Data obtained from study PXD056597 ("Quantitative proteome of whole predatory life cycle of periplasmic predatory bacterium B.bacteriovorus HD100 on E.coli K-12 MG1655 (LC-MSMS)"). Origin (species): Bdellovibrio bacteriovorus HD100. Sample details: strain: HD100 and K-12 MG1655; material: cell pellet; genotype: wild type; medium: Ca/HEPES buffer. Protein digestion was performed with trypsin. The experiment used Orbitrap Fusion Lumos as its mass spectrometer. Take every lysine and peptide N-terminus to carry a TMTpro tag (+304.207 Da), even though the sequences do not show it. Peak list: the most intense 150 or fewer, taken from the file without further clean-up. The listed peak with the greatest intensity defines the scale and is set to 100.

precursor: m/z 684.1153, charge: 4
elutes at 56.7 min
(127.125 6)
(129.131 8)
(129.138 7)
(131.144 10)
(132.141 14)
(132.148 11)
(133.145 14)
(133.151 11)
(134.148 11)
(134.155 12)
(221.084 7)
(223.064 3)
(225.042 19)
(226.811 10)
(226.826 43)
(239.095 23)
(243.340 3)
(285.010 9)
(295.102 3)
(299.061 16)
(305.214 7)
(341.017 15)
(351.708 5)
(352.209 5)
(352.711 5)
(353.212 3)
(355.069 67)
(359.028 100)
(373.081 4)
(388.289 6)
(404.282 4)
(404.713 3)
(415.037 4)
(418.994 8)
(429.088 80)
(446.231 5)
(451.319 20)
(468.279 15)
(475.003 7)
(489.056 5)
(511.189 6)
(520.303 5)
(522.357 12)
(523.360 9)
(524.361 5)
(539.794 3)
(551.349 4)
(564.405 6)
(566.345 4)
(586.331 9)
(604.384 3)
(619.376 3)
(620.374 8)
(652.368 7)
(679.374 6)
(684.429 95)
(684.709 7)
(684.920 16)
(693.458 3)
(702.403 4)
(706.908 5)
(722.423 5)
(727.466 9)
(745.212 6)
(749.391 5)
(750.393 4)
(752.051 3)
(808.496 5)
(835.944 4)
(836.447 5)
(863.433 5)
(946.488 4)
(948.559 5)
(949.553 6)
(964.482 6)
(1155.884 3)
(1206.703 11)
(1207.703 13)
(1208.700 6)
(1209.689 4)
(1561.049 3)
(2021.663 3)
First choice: YPNETAKEEVTNYSVQPR - 90%
Mods: only the fixed ones
Elemental formula: C108[13C]14H191N27[15N]4O39
Calculated monoisotopic mass: 2732.4267 Da
Precursor mass error: +2.0 ppm
Explained intensity: 19%
Bond coverage: 8 of 17
Protein match: Uncharacterized protein (Bd0997, Q6MP67)
Residues: 78-95
Organism: Bdellovibrio bacteriovorus
Neutral mass: 2732.432 Da
Order not shown by the fragments: P2-N3, E4-K7, S14-R18
Peak annotations:
586.331: y5
749.391: y6
863.433: y7
964.482: y8
468.279: b1
679.374: b3
706.908: b7 2+
835.944: b9 2+
946.488: y8-H2O
305.214: cleaved tag
127.125: reporter ion
129.131: reporter ion
129.138: reporter ion
131.144: reporter ion
132.141: reporter ion
132.148: reporter ion
133.145: reporter ion
133.151: reporter ion
134.148: reporter ion
134.155: reporter ion
750.393: y6 isotope
836.447: b9 2+ isotope